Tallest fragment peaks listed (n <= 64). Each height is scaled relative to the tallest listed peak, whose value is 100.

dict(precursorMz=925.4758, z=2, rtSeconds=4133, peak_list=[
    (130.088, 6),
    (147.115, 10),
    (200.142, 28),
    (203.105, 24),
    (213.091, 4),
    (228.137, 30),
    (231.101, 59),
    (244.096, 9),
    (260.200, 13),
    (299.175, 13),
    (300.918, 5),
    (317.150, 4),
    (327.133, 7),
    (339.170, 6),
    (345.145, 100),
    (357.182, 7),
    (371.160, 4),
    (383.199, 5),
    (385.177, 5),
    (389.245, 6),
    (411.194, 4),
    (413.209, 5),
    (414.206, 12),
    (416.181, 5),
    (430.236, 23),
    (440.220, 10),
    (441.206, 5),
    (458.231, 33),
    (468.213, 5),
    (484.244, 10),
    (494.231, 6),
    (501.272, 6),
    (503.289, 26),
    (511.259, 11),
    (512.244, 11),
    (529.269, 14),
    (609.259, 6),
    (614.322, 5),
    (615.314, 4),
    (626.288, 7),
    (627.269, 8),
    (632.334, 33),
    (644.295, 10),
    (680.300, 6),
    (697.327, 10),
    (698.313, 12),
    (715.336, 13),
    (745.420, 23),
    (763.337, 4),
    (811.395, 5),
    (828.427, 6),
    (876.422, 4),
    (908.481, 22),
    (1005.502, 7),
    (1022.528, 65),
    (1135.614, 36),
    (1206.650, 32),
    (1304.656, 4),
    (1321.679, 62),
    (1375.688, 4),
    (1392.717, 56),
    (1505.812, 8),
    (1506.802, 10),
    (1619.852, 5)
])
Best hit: TENLADAINYIENELK (confidence 99%)
Mods: none; Formula: C80H128N20O30; Matched intensity: 91%; Bond coverage: 14 of 15; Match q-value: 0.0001; Protein's organism: Carnobacterium divergens; Order not shown by the fragments: T1-E2
Peak labels:
130.088	y1-NH3
147.115	y1
200.142	int. NL-CO
203.105	a2
213.091	b2-H2O
228.137	int. NL
231.101	b2
244.096	int. EN
260.200	y2
299.175	int. NLA
317.150	a3
327.133	b3-H2O
339.170	int. ENL-H2O
345.145	b3
357.182	int. ENL
389.245	y3
414.206	int. NLAD
430.236	a4
440.220	b4-H2O
441.206	b4-NH3
458.231	b4
501.272	a5
503.289	y4
511.259	b5-H2O
512.244	b5-NH3
529.269	b5
614.322	y5-H2O
626.288	b6-H2O
627.269	b6-NH3
632.334	y5
644.295	b6
697.327	b7-H2O
698.313	b7-NH3
715.336	b7
745.420	y6
811.395	b8-NH3
828.427	b8
908.481	y7
1005.502	y8-NH3
1022.528	y8
1135.614	y9
1206.650	y10
1304.656	y11-NH3
1321.679	y11
1375.688	y12-NH3
1392.717	y12
1505.812	y13
1619.852	y14

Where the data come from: Recorded for this sample: material: bacterial cells; medium: meat simulation medium; time: exponential growth phase. The enzyme used for digestion was trypsin. The instrument in this experiment was Q Exactive HF-X; ions were fragmented by HCD.